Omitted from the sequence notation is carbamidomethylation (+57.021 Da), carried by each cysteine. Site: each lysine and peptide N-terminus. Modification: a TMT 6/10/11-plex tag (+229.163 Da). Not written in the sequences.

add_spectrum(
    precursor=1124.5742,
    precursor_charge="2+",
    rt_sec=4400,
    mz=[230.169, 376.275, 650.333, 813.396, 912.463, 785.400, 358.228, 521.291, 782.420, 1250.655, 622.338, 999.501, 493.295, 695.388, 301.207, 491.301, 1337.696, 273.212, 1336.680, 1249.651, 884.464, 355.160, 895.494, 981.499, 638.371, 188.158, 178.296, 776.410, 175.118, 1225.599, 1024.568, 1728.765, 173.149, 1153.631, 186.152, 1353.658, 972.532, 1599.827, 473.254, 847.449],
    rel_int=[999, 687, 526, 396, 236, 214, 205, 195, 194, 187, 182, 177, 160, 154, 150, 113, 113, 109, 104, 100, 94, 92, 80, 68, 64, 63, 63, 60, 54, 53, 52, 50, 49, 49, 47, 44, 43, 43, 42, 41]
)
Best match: AGYEYVSPEQLSGFDK
Confidence: good, 90%
Modifications: only the fixed ones
Chemical formula: C97[13C]8H156N20[15N]2O32
Theoretical neutral mass: 2247.1465 Da
Bonds covered: 14 of 15
Protein: Ethanolaminephosphotransferase 1 (Selenoi, Q80TA1)
Measured neutral mass: 2247.134 Da
Identified fragments: y1 376.275; y2 491.301; y3 638.371; y4 695.388; y5 782.420; y6 895.494; y9 1249.651; y10 1336.680; b1 301.207; b2 358.228; b3 521.291; b4 650.333; b5 813.396; b6 912.463; b7 999.501; b9 1225.599; b10 1353.658; b7-H2O 981.499; a1 273.212; a3 493.295; a4 622.338; a5 785.400; a6 884.464; internal-PEQ 355.160; whole tag 230.169

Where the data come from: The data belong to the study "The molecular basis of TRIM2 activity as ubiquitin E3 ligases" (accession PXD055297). Species in the dataset: Homo sapiens and Mus musculus. Sample conditions: method: TMT isobaric labelling, high pH reversed-phase fractionation, nanoLC-MS/MS DDA; fraction: fraction 11. Digestion of the proteins employed trypsin. Fragmented using HCD.